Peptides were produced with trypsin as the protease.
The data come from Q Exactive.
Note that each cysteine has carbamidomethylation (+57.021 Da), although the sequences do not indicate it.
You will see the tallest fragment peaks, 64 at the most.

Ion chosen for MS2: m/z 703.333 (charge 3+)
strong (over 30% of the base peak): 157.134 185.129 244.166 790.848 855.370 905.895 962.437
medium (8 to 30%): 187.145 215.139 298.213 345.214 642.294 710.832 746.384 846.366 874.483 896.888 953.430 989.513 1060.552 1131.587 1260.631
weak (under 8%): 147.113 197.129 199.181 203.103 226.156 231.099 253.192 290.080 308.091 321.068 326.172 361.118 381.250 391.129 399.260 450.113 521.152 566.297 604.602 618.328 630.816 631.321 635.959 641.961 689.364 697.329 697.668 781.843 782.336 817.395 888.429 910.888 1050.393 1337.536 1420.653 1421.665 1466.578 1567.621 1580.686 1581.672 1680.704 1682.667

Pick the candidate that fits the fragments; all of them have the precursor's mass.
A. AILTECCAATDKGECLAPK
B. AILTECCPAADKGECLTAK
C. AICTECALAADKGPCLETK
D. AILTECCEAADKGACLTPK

AILTECCEAADKGACLTPK, option D.

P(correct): 99%
Ion assignments: 147.113 = y1; 157.134 = a2; 185.129 = b2; 187.145 = int(LT-CO); 197.129 = int(LT-H2O); 203.103 = int(TE-CO); 215.139 = int(LT); 226.156 = y2-H2O; 231.099 = int(TE); 244.166 = y2; 290.080 = int(EC); 298.213 = b3; 321.068 = int(CC); 345.214 = y3; 361.118 = int(CEA); 381.250 = b4-H2O; 391.129 = int(TEC); 399.260 = b4; 450.113 = int(ECC); 521.152 = int(CCEA); 566.297 = y11^2+; 618.328 = y5; 630.816 = y12^2+; 631.321 = y12^2+ M+1; 641.961 = y17^3+; 642.294 = y17^3+ M+1; 689.364 = y6; 697.329 = p-H2O^3+; 697.668 = p-H2O^3+ M+1; 710.832 = y13^2+; 746.384 = y7; 781.843 = y14-H2O^2+; 782.336 = y14-NH3^2+; 790.848 = y14^2+; 846.366 = y15-H2O^2+; 855.370 = y15^2+; 874.483 = y8; 896.888 = y16-H2O^2+; 905.895 = y16^2+; 953.430 = y17-H2O^2+; 962.437 = y17^2+; 989.513 = y9; 1060.552 = y10; 1131.587 = y11; 1260.631 = y12; 1420.653 = y13; 1421.665 = y13 M+1; 1580.686 = y14